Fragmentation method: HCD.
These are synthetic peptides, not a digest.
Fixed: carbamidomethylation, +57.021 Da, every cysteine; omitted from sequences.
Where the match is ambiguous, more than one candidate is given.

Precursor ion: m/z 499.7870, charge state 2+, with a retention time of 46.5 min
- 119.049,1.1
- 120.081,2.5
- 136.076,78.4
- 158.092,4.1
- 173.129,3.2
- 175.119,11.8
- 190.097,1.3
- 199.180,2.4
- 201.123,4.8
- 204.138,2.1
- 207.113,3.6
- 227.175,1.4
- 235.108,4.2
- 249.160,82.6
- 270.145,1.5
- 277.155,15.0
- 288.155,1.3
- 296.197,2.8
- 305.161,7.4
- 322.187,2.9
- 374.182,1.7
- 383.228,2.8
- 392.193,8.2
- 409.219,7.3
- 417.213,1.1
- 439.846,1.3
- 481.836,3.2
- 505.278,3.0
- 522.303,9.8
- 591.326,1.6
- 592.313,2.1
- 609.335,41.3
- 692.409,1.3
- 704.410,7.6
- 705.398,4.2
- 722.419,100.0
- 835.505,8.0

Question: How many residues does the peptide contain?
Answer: 8 residues in total.

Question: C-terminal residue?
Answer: R, that is, arginine.

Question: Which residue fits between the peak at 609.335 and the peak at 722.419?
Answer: The spacing comes out at 113.084. That corresponds to leucine or isoleucine (L/I), residue mass 113.084.

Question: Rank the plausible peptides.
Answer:
#1 YILSLSFR (confident)

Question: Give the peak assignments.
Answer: 175.119 [y1] | 322.187 [y2] | 409.219 [y3] | 522.303 [y4] | 609.335 [y5] | 722.419 [y6] | 835.505 [y7] | 277.155 [b2] | 158.092 [y1-NH3] | 305.161 [y2-NH3] | 392.193 [y3-NH3] | 505.278 [y4-NH3] | 591.326 [y5-H2O] | 592.313 [y5-NH3] | 704.410 [y6-H2O] | 705.398 [y6-NH3] | 249.160 [a2] | 173.129 [internal LS-CO] | 199.180 [internal IL-CO] | 201.123 [internal LS] | 207.113 [internal SF-CO] | 227.175 [internal IL] | 235.108 [internal SF] | 270.145 [internal SLS-H2O] | 288.155 [internal SLS] | 120.081 [F immonium] | 136.076 [Y immonium]

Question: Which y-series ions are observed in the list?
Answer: y1, y2, y3, y4, y5, y6 and y7.

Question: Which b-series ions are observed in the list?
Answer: b2.

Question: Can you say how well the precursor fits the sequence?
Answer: The theoretical m/z is 499.7871, which gives an error of -0.2 ppm.

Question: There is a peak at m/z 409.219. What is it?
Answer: The ion at m/z 409.219 is y3, corresponding to the last 3 residues (SFR), charge 1+.